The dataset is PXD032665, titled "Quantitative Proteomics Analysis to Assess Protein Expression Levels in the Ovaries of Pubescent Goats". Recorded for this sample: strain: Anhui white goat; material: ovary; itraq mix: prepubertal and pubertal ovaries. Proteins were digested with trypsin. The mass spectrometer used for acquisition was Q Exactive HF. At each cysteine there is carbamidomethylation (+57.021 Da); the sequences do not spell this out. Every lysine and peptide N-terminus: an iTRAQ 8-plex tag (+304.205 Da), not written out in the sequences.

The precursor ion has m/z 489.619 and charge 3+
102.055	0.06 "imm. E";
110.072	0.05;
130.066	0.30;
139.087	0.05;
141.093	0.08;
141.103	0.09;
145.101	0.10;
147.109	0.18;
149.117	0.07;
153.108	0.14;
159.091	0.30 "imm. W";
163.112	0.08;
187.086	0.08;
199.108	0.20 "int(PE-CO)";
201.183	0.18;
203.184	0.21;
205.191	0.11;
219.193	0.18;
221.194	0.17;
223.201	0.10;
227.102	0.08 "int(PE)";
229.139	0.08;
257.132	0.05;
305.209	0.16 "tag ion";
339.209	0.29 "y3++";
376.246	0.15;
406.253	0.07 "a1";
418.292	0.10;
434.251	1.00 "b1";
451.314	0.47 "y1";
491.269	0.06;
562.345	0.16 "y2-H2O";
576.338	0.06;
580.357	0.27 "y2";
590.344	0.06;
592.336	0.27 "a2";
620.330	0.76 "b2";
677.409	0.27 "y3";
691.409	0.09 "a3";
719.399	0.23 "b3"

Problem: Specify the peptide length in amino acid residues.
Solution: Peptide length = 7 residues.

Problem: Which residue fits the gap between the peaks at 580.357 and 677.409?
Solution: They sit 97.052 apart, and that matches proline (P) (residue mass 97.053).

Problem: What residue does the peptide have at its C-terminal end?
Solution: K (lysine).

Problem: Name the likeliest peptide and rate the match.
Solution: EWVAPEK, 99%